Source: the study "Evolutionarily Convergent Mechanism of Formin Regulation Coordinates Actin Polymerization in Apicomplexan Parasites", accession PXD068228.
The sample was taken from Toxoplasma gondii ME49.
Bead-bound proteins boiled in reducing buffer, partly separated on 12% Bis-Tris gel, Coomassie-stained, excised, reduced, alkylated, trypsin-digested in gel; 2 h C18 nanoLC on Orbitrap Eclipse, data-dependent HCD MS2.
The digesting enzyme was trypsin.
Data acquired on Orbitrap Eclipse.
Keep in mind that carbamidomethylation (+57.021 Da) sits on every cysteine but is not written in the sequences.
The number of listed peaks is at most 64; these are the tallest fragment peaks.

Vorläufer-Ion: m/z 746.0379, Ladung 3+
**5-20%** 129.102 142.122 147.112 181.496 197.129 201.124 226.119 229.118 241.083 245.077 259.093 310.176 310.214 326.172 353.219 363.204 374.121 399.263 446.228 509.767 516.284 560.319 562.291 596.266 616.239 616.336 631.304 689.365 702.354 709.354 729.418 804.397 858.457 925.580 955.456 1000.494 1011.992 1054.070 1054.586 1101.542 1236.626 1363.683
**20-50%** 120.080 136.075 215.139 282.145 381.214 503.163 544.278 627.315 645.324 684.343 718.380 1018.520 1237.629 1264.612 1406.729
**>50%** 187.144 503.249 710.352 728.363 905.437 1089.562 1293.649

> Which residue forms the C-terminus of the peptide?
Lysine [K].

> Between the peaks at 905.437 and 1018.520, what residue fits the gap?
A difference of 113.083 is observed; it matches leucine or isoleucine (L/I), residue mass 113.084.

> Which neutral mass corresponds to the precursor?
Computed: 2235.092 Da. Method: (m/z − 1.00728) × 3.

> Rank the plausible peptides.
{"LTIDEEELGFALTDEHLYK": "almost certain"}

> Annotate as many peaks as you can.
147.112 y1+, 310.176 y2+, 560.319 y4+, 689.365 y5+, 804.397 y6+, 905.437 y7+, 1018.520 y8+, 509.767 y8++, 1089.562 y9+, 1236.626 y10+, 1293.649 y11+, 1406.729 y12+, 215.139 b2+, 1000.494 b9+, 129.102 y1-H2O+, 197.129 b2-H2O+, 310.214 b3-H2O+, 187.144 a2+, 374.121 internal DEE, 503.163 internal DEEE, 120.080 immonium F, 136.075 immonium Y, 1237.629 y10+ isotope

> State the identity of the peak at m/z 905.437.
The signal at m/z 905.437 is annotated y7+: the last 7 residues (TDEHLYK), charge 1+.

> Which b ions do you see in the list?
b2 and b9.

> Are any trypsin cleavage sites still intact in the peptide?
None.

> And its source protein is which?
Serine/threonine-protein phosphatase (TGME49_251850, S8GAA8), residues 838 to 856.